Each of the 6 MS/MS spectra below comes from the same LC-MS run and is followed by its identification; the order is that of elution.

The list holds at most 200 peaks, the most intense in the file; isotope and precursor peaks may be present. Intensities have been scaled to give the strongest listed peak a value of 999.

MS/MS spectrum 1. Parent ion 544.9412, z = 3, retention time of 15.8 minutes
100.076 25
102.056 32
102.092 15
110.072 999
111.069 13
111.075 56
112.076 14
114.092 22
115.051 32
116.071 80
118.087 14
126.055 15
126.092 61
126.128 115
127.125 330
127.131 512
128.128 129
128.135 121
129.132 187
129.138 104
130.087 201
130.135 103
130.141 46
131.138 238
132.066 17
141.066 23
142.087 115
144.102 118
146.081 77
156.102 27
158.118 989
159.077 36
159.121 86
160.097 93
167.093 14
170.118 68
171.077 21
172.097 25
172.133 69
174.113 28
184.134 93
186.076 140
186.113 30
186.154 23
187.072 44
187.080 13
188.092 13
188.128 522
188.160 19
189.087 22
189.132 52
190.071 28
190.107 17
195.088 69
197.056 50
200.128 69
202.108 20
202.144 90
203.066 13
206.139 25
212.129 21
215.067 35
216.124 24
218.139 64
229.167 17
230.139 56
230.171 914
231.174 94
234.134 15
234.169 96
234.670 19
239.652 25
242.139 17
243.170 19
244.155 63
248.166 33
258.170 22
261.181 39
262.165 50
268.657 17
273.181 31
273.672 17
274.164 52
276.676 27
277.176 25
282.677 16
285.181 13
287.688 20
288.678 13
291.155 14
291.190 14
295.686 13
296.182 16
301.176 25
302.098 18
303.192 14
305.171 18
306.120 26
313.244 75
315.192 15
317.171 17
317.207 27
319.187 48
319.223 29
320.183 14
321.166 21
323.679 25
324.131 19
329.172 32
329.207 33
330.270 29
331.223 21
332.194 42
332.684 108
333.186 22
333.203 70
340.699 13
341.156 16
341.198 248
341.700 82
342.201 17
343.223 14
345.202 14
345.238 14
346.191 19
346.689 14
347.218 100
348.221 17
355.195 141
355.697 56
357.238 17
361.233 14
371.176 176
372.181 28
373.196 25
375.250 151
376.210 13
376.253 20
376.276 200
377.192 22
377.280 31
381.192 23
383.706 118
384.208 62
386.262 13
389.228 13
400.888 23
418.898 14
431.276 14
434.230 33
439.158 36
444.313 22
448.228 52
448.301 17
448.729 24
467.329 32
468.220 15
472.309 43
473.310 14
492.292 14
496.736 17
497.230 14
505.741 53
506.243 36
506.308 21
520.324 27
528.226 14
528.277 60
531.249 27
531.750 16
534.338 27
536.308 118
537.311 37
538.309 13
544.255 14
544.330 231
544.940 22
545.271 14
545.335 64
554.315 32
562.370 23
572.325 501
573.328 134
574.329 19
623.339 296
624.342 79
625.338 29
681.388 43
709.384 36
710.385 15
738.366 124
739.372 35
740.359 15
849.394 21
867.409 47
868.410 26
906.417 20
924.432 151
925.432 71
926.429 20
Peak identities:
376.276,y1
536.308,y2
268.657,y2++
623.339,y3
738.366,y4
867.409,y5
924.432,y6
531.249,y7++
572.325,b2
709.384,b3
355.195,b3++
383.706,b4++
448.228,b5++
505.741,b6++
849.394,y5-H2O
906.417,y6-H2O
554.315,b2-H2O
346.191,b3-H2O++
496.736,b6-H2O++
497.230,b6-NH3++
681.388,a3
544.940,precursor+++
302.098,internal GED
306.120,internal HGE-H2O
324.131,internal HGE
439.158,internal HGED
102.056,imm(E)
110.072,imm(H)
230.171,tag ion
126.128,tag reporter
127.125,tag reporter
127.131,tag reporter
128.128,tag reporter
128.135,tag reporter
129.132,tag reporter
129.138,tag reporter
130.135,tag reporter
130.141,tag reporter
131.138,tag reporter
111.075,imm(H) iso1
231.174,tag ion iso1
346.689,b3-H2O++ iso1
355.697,b3++ iso1
377.280,y1 iso1
384.208,b4++ iso1
448.729,b5++ iso1
506.243,b6++ iso1
531.750,y7++ iso1
537.311,y2 iso1
545.271,precursor+++ iso1
573.328,b2 iso1
574.329,b2 iso2
624.342,y3 iso1
710.385,b3 iso1
739.372,y4 iso1
868.410,y5 iso1
925.432,y6 iso1
926.429,y6 iso2
Matches: {"(tmt)-NK(succ)HGEDSC(cam)K(tmt)": 0.90}

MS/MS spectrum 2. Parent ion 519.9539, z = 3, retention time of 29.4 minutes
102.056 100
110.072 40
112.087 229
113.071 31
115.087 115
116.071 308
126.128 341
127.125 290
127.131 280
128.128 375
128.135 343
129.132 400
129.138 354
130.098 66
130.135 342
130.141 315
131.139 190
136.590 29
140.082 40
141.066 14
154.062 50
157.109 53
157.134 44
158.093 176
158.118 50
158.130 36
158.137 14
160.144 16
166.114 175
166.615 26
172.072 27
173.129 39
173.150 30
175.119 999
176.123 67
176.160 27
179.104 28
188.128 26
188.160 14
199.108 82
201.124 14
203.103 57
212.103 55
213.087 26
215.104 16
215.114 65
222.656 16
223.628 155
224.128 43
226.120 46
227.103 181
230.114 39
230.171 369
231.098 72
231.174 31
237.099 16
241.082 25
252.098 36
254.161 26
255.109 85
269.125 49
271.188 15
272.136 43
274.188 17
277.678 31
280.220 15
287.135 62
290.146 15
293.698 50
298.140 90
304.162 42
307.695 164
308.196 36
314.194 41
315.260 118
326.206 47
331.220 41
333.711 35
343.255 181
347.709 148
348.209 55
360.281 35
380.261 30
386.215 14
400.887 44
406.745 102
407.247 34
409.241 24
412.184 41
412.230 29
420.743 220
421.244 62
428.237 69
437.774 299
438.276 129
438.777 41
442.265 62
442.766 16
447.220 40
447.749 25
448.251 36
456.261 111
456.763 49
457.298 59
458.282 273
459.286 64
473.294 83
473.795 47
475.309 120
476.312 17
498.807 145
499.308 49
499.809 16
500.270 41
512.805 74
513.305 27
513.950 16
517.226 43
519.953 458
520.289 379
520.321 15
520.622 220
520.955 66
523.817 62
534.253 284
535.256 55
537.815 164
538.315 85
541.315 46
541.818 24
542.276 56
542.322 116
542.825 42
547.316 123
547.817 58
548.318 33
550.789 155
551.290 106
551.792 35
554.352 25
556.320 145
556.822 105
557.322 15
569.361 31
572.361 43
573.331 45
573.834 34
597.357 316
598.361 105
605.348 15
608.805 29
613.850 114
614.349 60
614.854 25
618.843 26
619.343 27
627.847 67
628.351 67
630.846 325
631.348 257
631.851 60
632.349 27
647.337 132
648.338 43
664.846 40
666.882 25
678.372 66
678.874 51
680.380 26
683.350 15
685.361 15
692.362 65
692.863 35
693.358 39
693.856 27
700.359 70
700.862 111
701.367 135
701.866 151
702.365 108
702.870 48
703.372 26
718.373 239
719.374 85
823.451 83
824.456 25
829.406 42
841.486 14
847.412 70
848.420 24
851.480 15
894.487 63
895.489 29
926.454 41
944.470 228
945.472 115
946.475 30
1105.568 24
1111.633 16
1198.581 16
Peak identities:
175.119,y1
304.162,y2
447.220,y3
534.253,y4
647.337,y5
718.373,y6
847.412,y7
944.470,y8
550.789,y9++
343.255,b1
458.282,b2
307.695,b3++
420.743,b5++
456.261,b6++
512.805,b7++
1111.633,b8
556.320,b8++
627.847,b9++
157.109,y1-H2O
158.093,y1-NH3
287.135,y2-NH3
517.226,y4-NH3
700.359,y6-H2O
829.406,y7-H2O
926.454,y8-H2O
542.276,y9-NH3++
1198.581,y10-NH3
597.357,b3-NH3
347.709,b4-NH3++
823.451,b5-NH3
412.230,b5-NH3++
894.487,b6-NH3
447.749,b6-NH3++
547.316,b8-H2O++
618.843,b9-H2O++
315.260,a1
513.950,precursor-H2O+++
519.953,precursor+++
173.129,internal IS-CO
199.108,internal PE-CO
201.124,internal IS
203.103,internal SE(me)-CO
213.087,internal SE(me)-H2O
227.103,internal PE
231.098,internal SE(me)
254.161,internal RP
272.136,internal DR
298.140,internal PEA
102.056,imm(E)
112.087,imm(R-NH3)
230.171,tag ion
126.128,tag reporter
127.125,tag reporter
127.131,tag reporter
128.128,tag reporter
128.135,tag reporter
129.132,tag reporter
129.138,tag reporter
130.135,tag reporter
130.141,tag reporter
131.139,tag reporter
176.123,y1 iso1
231.174,tag ion iso1
308.196,b3++ iso1
348.209,b4-NH3++ iso1
421.244,b5++ iso1
456.763,b6++ iso1
459.286,b2 iso1
513.305,b7++ iso1
520.289,precursor+++ iso1
520.622,precursor+++ iso2
520.955,precursor+++ iso3
535.256,y4 iso1
547.817,b8-H2O++ iso1
548.318,b8-H2O++ iso2
551.290,y9++ iso1
551.792,y9++ iso2
556.822,b8++ iso1
557.322,b8++ iso2
598.361,b3-NH3 iso1
619.343,b9-H2O++ iso1
628.351,b9++ iso1
648.338,y5 iso1
719.374,y6 iso1
824.456,b5-NH3 iso1
848.420,y7 iso1
895.489,b6-NH3 iso1
945.472,y8 iso1
946.475,y8 iso2
Matches: {"(tmt)-IDRPEAISE(me)ER": 0.90}

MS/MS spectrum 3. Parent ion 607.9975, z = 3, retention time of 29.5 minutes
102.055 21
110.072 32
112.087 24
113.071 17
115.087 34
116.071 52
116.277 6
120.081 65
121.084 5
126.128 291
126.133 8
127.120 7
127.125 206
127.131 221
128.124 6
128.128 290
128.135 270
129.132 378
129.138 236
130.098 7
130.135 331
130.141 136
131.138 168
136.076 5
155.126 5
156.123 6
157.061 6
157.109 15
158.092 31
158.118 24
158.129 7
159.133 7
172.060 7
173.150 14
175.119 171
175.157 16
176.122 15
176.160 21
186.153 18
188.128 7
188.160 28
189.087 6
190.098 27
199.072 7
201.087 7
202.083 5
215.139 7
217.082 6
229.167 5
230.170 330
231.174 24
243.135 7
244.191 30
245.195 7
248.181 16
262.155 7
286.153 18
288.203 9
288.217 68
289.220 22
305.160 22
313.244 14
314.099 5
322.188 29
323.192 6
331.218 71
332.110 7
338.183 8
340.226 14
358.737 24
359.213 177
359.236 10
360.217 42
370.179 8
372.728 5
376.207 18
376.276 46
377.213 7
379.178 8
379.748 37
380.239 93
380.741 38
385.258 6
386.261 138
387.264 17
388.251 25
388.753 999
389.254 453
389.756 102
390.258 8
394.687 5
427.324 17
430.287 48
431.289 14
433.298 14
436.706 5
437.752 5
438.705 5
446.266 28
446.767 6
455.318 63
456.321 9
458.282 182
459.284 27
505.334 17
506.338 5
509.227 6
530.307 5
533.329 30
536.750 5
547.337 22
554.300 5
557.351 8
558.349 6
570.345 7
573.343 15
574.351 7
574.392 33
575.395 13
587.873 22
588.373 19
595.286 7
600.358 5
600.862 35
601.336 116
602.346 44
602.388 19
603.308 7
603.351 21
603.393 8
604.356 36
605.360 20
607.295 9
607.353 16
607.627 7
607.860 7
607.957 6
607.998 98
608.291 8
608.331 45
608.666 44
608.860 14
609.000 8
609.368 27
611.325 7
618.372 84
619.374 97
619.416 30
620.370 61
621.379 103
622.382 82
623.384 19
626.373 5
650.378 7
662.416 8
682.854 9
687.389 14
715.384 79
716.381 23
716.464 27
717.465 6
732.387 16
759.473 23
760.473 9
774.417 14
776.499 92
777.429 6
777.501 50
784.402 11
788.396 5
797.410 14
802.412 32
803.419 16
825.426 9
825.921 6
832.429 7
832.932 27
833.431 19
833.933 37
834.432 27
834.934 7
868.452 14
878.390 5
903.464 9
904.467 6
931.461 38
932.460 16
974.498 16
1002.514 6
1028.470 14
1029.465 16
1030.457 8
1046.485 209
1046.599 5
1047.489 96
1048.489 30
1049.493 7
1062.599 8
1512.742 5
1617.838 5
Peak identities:
175.119,y1
322.188,y2
340.226,y3++
776.499,y4
388.753,y4++
446.266,y5++
554.300,y7++
611.325,y8++
682.854,y9++
732.387,y10++
359.213,b1
458.282,b2
601.336,b3
715.384,b4
802.412,b5
931.461,b6
1046.485,b7
157.109,y1-H2O
158.092,y1-NH3
305.160,y2-NH3
662.416,y3-NH3
759.473,y4-NH3
380.239,y4-NH3++
437.752,y5-NH3++
784.402,b5-H2O
1028.470,b7-H2O
1029.465,b7-NH3
331.218,a1
430.287,a2
573.343,a3
687.389,a4
774.417,a5
903.464,a6
607.998,precursor+++
189.087,internal SE-CO
199.072,internal SE-H2O
202.083,internal NS
215.139,internal VE(me)-CO
217.082,internal SE
243.135,internal VE(me)
314.099,internal SED-H2O
332.110,internal SED
427.324,internal PK(tmt)-CO
455.318,internal PK(tmt)
505.334,internal K(tmt)F
570.345,internal DPK(tmt)
602.388,internal PK(tmt)F
102.055,imm(E)
112.087,imm(R-NH3)
120.081,imm(F)
230.170,tag ion
126.128,tag reporter
126.133,tag reporter
127.120,tag reporter
127.125,tag reporter
127.131,tag reporter
128.124,tag reporter
128.128,tag reporter
128.135,tag reporter
129.132,tag reporter
129.138,tag reporter
130.135,tag reporter
130.141,tag reporter
131.138,tag reporter
121.084,imm(F) iso1
176.122,y1 iso1
231.174,tag ion iso1
323.192,y2 iso1
360.217,b1 iso1
380.741,y4-NH3++ iso1
389.254,y4++ iso1
389.756,y4++ iso2
390.258,y4++ iso3
431.289,a2 iso1
446.767,y5++ iso1
456.321,internal PK(tmt) iso1
459.284,b2 iso1
506.338,internal K(tmt)F iso1
574.351,a3 iso1
603.393,internal PK(tmt)F iso1
608.331,precursor+++ iso1
608.666,precursor+++ iso2
609.000,precursor+++ iso3
716.381,b4 iso1
760.473,y4-NH3 iso1
777.501,y4 iso1
803.419,b5 iso1
904.467,a6 iso1
932.460,b6 iso1
1047.489,b7 iso1
1048.489,b7 iso2
1049.493,b7 iso3
Matches: {"(tmt)-EVE(me)NSEDPK(tmt)FR": 0.90}

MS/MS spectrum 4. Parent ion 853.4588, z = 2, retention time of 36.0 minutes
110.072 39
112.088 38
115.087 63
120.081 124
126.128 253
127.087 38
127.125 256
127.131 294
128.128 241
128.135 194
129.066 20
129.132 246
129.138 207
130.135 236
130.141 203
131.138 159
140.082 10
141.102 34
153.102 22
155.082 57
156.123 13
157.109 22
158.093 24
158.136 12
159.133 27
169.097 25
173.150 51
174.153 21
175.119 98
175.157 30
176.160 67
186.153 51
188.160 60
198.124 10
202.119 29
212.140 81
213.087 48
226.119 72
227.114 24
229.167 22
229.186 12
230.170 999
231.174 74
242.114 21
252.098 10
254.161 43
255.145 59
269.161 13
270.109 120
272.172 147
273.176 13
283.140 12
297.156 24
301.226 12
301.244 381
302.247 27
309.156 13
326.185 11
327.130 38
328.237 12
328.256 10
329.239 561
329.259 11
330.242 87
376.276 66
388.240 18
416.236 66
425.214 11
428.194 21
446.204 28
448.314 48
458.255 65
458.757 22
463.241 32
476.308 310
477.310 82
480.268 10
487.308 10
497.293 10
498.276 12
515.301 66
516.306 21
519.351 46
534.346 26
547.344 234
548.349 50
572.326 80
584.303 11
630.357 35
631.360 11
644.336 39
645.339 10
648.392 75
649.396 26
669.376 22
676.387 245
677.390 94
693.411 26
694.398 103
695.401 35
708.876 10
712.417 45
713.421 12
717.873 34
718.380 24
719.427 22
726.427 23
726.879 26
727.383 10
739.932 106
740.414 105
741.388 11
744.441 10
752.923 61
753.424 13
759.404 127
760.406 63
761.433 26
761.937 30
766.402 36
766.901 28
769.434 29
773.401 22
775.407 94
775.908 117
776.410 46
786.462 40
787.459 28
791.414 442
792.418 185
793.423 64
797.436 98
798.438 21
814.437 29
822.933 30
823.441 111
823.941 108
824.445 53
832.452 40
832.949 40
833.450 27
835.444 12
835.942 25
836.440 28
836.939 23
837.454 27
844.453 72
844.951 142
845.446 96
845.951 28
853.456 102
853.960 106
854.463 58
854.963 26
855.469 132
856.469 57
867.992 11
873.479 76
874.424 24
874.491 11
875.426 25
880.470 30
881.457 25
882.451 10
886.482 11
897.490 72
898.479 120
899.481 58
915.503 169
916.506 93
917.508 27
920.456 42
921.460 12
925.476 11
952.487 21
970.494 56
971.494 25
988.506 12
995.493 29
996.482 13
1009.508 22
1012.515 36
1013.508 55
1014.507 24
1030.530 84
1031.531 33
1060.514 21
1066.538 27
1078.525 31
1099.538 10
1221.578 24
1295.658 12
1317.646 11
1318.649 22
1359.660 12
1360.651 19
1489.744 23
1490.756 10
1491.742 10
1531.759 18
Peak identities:
175.119,y1
272.172,y2
515.301,y4
786.462,y7
915.503,y8
458.255,y8++
1030.530,y9
329.239,b1
476.308,b2
547.344,b3
676.387,b4
791.414,b5
920.456,b6
1078.525,b8
717.873,b11++
766.402,b12++
157.109,y1-H2O
158.093,y1-NH3
254.161,y2-H2O
255.145,y2-NH3
497.293,y4-H2O
498.276,y4-NH3
769.434,y7-NH3
897.490,y8-H2O
898.479,y8-NH3
1012.515,y9-H2O
1013.508,y9-NH3
1359.660,y12-H2O
1360.651,y12-NH3
773.401,b5-H2O
1060.514,b8-H2O
708.876,b11-H2O++
301.244,a1
448.314,a2
519.351,a3
648.392,a4
844.453,precursor-H2O++
844.951,precursor-NH3++
853.456,precursor++
112.088,imm(R-NH3)
120.081,imm(F)
230.170,tag ion
126.128,tag reporter
127.125,tag reporter
127.131,tag reporter
128.128,tag reporter
128.135,tag reporter
129.132,tag reporter
129.138,tag reporter
130.135,tag reporter
130.141,tag reporter
131.138,tag reporter
231.174,tag ion iso1
273.176,y2 iso1
302.247,a1 iso1
330.242,b1 iso1
458.757,y8++ iso1
477.310,b2 iso1
516.306,y4 iso1
548.349,b3 iso1
649.396,a4 iso1
677.390,b4 iso1
718.380,b11++ iso1
766.901,b12++ iso1
787.459,y7 iso1
792.418,b5 iso1
793.423,b5 iso2
845.446,precursor-NH3++ iso1
845.951,precursor-NH3++ iso2
853.960,precursor++ iso1
854.463,precursor++ iso2
854.963,precursor++ iso3
899.481,y8-NH3 iso1
916.506,y8 iso1
917.508,y8 iso2
921.460,b6 iso1
1014.507,y9-NH3 iso1
1031.531,y9 iso1
Matches: {"(tmt)-VFAEN(deam)ETGLSRPR": 0.99}

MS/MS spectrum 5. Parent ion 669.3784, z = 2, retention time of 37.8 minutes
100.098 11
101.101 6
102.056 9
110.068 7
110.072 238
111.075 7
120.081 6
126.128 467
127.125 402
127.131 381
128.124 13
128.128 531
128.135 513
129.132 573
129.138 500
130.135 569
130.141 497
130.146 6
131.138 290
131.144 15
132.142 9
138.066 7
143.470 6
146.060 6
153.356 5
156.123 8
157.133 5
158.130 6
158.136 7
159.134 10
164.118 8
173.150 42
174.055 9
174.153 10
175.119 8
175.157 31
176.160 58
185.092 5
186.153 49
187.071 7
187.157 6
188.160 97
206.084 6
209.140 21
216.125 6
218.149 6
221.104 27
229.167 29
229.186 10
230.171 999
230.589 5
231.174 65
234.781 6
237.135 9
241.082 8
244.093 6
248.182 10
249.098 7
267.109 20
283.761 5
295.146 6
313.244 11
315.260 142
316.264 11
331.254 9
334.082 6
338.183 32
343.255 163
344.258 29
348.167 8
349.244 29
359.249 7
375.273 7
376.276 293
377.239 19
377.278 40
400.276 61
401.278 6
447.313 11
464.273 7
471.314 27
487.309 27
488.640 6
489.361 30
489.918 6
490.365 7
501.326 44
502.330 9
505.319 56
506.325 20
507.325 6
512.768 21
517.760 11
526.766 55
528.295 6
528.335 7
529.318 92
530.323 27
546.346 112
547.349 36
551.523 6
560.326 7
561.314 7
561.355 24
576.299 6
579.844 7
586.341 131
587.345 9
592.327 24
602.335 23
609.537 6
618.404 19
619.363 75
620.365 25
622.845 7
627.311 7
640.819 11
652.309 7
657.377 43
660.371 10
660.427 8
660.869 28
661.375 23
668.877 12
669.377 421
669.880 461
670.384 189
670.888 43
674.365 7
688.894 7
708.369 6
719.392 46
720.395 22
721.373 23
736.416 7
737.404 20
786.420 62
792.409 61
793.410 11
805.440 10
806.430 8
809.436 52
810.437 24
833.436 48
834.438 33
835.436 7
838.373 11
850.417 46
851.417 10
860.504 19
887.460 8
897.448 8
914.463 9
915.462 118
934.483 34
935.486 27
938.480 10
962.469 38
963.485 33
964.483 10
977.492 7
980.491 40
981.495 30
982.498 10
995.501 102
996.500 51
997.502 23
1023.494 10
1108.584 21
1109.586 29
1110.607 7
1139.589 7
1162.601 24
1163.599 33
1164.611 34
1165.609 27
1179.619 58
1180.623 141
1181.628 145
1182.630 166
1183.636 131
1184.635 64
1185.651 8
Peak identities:
376.276,y1
505.319,y2
619.363,y3
809.436,y4
938.480,y5
995.501,y6
343.255,b1
400.276,b2
529.318,b3
719.392,b4
833.436,b5
359.249,y1-NH3
487.309,y2-H2O
602.335,y3-NH3
792.409,y4-NH3
977.492,y6-H2O
315.260,a1
501.326,a3
805.440,a5
660.371,precursor-H2O++
660.869,precursor-NH3++
669.377,precursor++
102.056,imm(E)
230.171,tag ion
126.128,tag reporter
127.125,tag reporter
127.131,tag reporter
128.124,tag reporter
128.128,tag reporter
128.135,tag reporter
129.132,tag reporter
129.138,tag reporter
130.135,tag reporter
130.141,tag reporter
130.146,tag reporter
131.138,tag reporter
131.144,tag reporter
132.142,tag reporter iso1
231.174,tag ion iso1
316.264,a1 iso1
344.258,b1 iso1
377.278,y1 iso1
401.278,b2 iso1
502.330,a3 iso1
506.325,y2 iso1
507.325,y2 iso2
530.323,b3 iso1
620.365,y3 iso1
661.375,precursor-NH3++ iso1
669.880,precursor++ iso1
670.384,precursor++ iso2
670.888,precursor++ iso3
720.395,b4 iso1
793.410,y4-NH3 iso1
810.437,y4 iso1
834.438,b5 iso1
835.436,b5 iso2
996.500,y6 iso1
997.502,y6 iso2
Matches: {"(tmt)-LGEW(kyn)NEK(tmt)": 0.90}

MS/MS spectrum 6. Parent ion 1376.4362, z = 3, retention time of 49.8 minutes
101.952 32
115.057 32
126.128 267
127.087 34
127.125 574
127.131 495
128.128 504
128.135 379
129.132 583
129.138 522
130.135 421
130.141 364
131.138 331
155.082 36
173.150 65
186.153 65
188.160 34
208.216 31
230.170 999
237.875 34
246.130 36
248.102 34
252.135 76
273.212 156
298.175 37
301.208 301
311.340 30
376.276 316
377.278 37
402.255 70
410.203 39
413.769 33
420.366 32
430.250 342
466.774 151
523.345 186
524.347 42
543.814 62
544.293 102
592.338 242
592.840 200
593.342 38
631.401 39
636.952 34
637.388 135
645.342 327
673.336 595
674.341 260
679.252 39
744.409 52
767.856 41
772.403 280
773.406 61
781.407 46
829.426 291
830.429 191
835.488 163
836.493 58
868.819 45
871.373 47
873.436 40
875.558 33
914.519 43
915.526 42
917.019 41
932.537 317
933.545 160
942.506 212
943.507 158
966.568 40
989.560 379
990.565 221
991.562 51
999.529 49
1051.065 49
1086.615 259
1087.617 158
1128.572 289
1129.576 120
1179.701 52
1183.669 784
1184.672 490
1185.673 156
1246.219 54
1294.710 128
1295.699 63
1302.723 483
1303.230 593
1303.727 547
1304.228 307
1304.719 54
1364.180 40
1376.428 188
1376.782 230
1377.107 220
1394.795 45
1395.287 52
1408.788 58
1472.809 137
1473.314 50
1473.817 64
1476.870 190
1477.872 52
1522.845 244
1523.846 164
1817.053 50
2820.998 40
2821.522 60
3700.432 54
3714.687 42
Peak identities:
376.276,y1
523.345,y2
637.388,y3
835.488,y5
932.537,y6
466.774,y6++
989.560,y7
1086.615,y8
543.814,y8++
1183.669,y9
592.338,y9++
1522.845,y12
301.208,b1
430.250,b2
544.293,b3
673.336,b4
772.403,b5
829.426,b6
942.506,b7
999.529,b8
1128.572,b9
1302.723,b21++
1294.710,y10-H2O
273.212,a1
402.255,a2
645.342,a4
744.409,a5
914.519,a7
127.087,internal PG-CO
155.082,internal PG
252.135,internal PPG
298.175,internal PSL
410.203,internal PPTN
230.170,tag ion
126.128,tag reporter
127.125,tag reporter
127.131,tag reporter
128.128,tag reporter
128.135,tag reporter
129.132,tag reporter
129.138,tag reporter
130.135,tag reporter
130.141,tag reporter
131.138,tag reporter
377.278,y1 iso1
524.347,y2 iso1
592.840,y9++ iso1
593.342,y9++ iso2
674.341,b4 iso1
773.406,b5 iso1
830.429,b6 iso1
836.493,y5 iso1
915.526,a7 iso1
933.545,y6 iso1
943.507,b7 iso1
990.565,y7 iso1
991.562,y7 iso2
1087.617,y8 iso1
1129.576,b9 iso1
1184.672,y9 iso1
1185.673,y9 iso2
1303.230,b21++ iso1
1303.727,b21++ iso2
1304.228,b21++ iso3
1523.846,y12 iso1
Matches: {"(tmt)-AENEVGIGEPSLPSRPVVAK(tmt)DPIEPPGPPTNFK(tmt) picked at isotope +1": 0.98}

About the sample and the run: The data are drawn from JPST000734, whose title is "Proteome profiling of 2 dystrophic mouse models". Sample species: Mus musculus. Muscle cryosections lysed in SDS, filter-aided digestion with trypsin, TMT10plex labelling, IPG-IEF pH 3.7-4.9 peptide fractionation; nanoLC C18 with DMSO/formic acid gradient, Q Exactive data-dependent top-5 HCD. Sample details: strain: C57BL/6 background; material: tibialis anterior muscle; health: mixed: healthy and Duchenne muscular dystrophy models; time: 16 weeks of age; multiplexed genotypes: wild type, mdx, mdx52 (3 mice each); fraction: IEF fraction 56. Enzyme used for proteolysis: trypsin. Instrument: Q Exactive (fragmentation by HCD).